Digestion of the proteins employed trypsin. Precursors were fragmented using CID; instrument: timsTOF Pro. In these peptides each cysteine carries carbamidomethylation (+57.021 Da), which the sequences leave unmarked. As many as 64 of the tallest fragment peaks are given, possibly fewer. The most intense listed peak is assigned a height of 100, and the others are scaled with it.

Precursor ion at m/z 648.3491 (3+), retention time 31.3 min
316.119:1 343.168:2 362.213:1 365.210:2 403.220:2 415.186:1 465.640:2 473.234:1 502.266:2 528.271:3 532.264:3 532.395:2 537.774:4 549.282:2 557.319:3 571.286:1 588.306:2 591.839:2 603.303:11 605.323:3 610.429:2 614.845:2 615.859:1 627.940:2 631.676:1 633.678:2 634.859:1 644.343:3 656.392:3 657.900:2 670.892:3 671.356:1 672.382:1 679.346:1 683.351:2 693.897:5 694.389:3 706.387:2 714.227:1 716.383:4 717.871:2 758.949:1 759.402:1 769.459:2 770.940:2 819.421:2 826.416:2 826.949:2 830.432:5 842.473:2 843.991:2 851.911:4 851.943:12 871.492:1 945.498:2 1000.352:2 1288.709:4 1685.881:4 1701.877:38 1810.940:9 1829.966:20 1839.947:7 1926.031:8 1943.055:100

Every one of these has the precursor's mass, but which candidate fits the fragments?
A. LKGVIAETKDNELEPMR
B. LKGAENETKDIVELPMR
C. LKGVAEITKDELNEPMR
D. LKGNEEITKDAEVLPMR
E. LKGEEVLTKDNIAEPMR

LKGEEVLTKDNIAEPMR, candidate E. b and y ion matches: 5 for A, 3 for B, 5 for C, 3 for D and 11 for E.

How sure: very strong
Identified fragments:
ion	m/z
precursor	1943.055
y15	1701.877
y16	1829.966
y5	603.303
y7	830.432
y6	716.383
y11²⁺	644.343
y9-H2O²⁺	528.271
y4	532.264
b12²⁺	670.892
b10²⁺	557.319
DNI internal	343.168
y3	403.220
b7	769.459
GEE internal	316.119
GEEV internal	415.186
y8²⁺	473.234